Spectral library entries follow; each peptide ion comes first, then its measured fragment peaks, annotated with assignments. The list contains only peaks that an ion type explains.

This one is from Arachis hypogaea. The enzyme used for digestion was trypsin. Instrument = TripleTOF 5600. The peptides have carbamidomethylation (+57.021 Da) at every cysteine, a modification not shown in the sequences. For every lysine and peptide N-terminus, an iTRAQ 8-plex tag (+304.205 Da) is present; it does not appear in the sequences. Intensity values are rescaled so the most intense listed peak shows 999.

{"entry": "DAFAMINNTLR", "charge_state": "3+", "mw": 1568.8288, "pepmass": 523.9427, "peaks": [[104.052, 87, "imm M"], [158.091, 81, "y1-NH3"], [175.118, 154, "y1"], [229.093, 124, "int NN"], [271.181, 63, "y2-NH3"], [288.194, 40, "y2"], [305.209, 54, "tag ion"], [389.253, 76, "y3"], [420.234, 999, "b1"], [463.281, 120, "a2"], [486.262, 80, "y4-NH3"], [491.271, 774, "b2"], [503.302, 54, "y4"], [600.315, 101, "y5-NH3"], [610.345, 280, "a3"], [617.327, 388, "y5"], [638.335, 477, "b3"], [681.380, 94, "a4"], [709.379, 349, "b4"], [713.396, 53, "y6-NH3"], [730.411, 145, "y6"], [840.420, 87, "b5"], [861.463, 80, "y7"], [932.513, 100, "y8"]]}
Conf.: 99%

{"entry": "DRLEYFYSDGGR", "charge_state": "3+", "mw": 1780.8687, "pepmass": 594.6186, "peaks": [[112.086, 103, "imm R-NH3"], [136.076, 808, "imm Y"], [158.093, 260, "y1-NH3"], [175.117, 233, "y1"], [215.115, 168, "y2-NH3"], [272.135, 136, "y3-NH3"], [288.676, 110, "b2++"], [289.161, 999, "y3"], [305.212, 102, "tag ion"], [409.738, 144, "b4++"], [420.230, 240, "b1"], [474.193, 75, "y5-NH3"], [491.218, 199, "y5"], [559.316, 200, "b2-NH3"], [564.803, 164, "b6++"], [636.278, 82, "y6-H2O"], [654.290, 206, "y6"], [747.349, 75, "b9++"], [801.355, 219, "y7"], [801.428, 143, "b4-NH3"], [818.483, 89, "b4"], [964.510, 95, "b5-NH3"], [981.535, 136, "b5"], [1362.620, 75, "y11"], [1781.858, 843, "p"]]}
Conf.: 99%